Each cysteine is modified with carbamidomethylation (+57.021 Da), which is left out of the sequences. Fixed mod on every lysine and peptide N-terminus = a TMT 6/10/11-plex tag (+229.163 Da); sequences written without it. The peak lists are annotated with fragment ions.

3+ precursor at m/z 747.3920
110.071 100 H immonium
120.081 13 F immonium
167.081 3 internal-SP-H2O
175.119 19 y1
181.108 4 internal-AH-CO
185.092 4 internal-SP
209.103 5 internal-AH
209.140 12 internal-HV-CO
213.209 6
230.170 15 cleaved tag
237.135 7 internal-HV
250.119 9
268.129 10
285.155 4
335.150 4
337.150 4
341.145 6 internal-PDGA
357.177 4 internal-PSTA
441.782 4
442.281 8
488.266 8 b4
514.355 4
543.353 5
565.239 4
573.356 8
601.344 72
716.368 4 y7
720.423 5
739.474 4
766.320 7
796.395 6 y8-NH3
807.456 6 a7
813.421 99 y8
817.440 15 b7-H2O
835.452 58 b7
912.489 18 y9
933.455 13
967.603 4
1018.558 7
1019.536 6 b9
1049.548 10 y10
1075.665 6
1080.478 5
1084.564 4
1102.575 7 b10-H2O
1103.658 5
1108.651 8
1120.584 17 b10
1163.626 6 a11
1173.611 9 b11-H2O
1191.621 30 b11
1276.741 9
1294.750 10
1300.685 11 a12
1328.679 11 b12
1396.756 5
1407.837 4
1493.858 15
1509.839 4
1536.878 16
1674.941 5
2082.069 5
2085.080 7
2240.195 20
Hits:
  GSGGLFSPSTAHVPDGALGQR, 99%
Modified residues: only the fixed ones
Theoretical neutral mass: 2239.1548 Da
Protein match: 182 kDa tankyrase-1-binding protein (TNKS1BP1, Q9C0C2)
Species: Homo sapiens
Precursor neutral mass: 2239.154 Da

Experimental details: Taxon: Homo sapiens. Recorded for this sample: material: esophageal biopsy; multiplexed: Barrett's esophagus, paired adjacent normal and non-Barrett's control biopsies. Cleavage enzyme: trypsin. The peptides were measured on Q Exactive HF-X. Fragment m/z values are singly charged equivalents where a charge could be assigned, and as recorded otherwise.